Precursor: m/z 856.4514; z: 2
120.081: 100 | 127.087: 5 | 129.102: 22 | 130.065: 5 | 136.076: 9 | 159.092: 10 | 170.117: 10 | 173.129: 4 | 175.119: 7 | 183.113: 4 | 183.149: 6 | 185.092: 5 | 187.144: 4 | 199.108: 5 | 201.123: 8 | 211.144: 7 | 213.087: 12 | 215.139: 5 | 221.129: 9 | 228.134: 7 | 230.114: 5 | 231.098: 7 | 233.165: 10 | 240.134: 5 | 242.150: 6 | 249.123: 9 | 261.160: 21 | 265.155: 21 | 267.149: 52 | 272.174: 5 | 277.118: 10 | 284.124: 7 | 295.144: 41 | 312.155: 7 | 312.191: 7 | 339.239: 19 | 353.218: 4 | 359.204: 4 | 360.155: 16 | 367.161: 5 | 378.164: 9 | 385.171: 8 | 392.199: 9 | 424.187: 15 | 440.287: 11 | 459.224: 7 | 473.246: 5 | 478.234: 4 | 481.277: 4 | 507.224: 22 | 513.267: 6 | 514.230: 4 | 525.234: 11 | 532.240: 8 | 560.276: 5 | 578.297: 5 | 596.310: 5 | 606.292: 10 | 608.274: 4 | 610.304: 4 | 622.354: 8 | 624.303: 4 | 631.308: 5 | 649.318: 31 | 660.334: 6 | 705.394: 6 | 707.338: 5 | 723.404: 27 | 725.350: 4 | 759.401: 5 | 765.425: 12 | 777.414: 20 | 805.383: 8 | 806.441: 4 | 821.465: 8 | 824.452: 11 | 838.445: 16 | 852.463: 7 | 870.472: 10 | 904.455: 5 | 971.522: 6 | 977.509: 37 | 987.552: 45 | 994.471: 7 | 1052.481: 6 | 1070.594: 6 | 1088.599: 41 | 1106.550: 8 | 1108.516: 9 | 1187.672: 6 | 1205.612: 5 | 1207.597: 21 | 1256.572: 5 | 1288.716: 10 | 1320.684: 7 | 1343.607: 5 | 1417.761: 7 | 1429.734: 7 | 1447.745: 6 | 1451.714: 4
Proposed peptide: FFETVTPIKPDATFV
Match confidence: 0.99
PTMs: none
Calculated monoisotopic mass: 1710.8869 Da
Cleavages seen: 8 of 14
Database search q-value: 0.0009
Order not shown by the fragments: P7-I8, P10-T13, F14-V15
Assignments:
265.155	y2
649.318	y6
777.414	y7
987.552	y9
1088.599	y10
1187.672	y11
1288.716	y12
1417.761	y13
295.144	b2
424.187	b3
525.234	b4
624.303	b5
725.350	b6
1447.745	b13
631.308	y6-H2O
759.401	y7-H2O
1070.594	y10-H2O
507.224	b4-H2O
606.292	b5-H2O
707.338	b6-H2O
1429.734	b13-H2O
267.149	a2
596.310	a5
173.129	int(TV-CO)
183.113	int(TV-H2O)
183.149	int(PI-CO)
185.092	int(PD-CO)
199.108	int(TP)
201.123	int(TV)
211.144	int(PI)
213.087	int(PD)
221.129	int(TF-CO)
231.098	int(ET)
249.123	int(TF)
277.118	int(FE)
284.124	int(PDA)
312.191	int(TPI)
339.239	int(PIK)
360.155	int(FET-H2O)
378.164	int(FET)
385.171	int(PDAT)
440.287	int(TPIK)
532.240	int(PDATF)
622.354	int(PIKPDA)
120.081	immonium F

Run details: The proteins had been digested by trypsin. Data were collected with HCD fragmentation on Q Exactive HF.